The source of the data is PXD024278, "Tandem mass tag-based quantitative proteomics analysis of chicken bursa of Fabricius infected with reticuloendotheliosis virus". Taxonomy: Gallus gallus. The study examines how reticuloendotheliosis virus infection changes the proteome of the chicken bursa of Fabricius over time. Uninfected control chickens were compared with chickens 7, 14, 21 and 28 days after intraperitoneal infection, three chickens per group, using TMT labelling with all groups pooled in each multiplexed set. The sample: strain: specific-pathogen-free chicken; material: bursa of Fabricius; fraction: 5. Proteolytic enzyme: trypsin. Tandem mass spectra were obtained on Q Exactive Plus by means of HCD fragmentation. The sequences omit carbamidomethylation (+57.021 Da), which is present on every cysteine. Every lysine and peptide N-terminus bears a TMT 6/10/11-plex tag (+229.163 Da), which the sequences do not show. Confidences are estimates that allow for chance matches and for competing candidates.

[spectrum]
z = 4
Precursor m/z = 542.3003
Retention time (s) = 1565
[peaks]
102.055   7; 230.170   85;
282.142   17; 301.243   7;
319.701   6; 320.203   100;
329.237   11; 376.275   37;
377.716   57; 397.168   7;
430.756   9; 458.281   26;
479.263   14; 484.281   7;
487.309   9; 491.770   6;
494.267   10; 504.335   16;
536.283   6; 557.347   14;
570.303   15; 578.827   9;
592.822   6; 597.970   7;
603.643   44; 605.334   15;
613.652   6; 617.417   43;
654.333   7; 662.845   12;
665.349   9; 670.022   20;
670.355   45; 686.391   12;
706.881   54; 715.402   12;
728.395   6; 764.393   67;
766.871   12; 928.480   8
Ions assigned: 230.170 tag ion; 377.716 y_4²⁺; 706.881 b_10²⁺; 617.417 y_3; 376.275 y_1; 458.281 b_2; 504.335 y_2; 570.303 y_12³⁺; 605.334 y_8²⁺; 557.347 b_3; 479.263 b_6²⁺; 766.871 b_11-NH3²⁺; 686.391 b_4; 662.845 y_9²⁺; 329.237 b_1; 494.267 y_10³⁺; 487.309 y_2-NH3; 301.243 a_1; 102.055 Imm-E; 654.333 y_9-NH3²⁺; 592.822 b_8²⁺; 491.770 y_6²⁺; 536.283 b_7²⁺
Candidates:
1. VEVERDNLLDDLQK with a sodium ion in place of a proton (+21.982 Da); the site is not settled | 90%
Observed mass: 2165.172 Da